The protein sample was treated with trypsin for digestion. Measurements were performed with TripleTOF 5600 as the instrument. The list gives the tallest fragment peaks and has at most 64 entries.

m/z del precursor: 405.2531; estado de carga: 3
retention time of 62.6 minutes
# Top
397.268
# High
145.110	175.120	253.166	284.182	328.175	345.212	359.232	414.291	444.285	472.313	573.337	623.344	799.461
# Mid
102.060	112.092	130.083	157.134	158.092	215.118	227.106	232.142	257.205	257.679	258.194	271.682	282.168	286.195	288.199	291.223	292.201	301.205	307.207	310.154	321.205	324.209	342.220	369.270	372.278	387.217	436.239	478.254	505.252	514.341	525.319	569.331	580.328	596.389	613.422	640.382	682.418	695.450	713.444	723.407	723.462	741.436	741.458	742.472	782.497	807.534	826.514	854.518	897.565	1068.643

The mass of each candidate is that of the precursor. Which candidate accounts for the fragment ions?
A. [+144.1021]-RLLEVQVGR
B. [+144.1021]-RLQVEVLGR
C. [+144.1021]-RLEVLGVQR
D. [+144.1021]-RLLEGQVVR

B, which is [+144.1021]-RLQVEVLGR. Matched fragment ions of the b and y series: 4 for A, 7 for B, 3 for C and 4 for D.

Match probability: 99%
Annotation: y1 175.120 | y2 232.142 | y4 444.285 | y5 573.337 | b1 301.205 | b2 414.291 | b3^2 271.682 | y1-NH3 158.092 | b2-NH3 397.268 | b3-NH3 525.319 | intact tag 145.110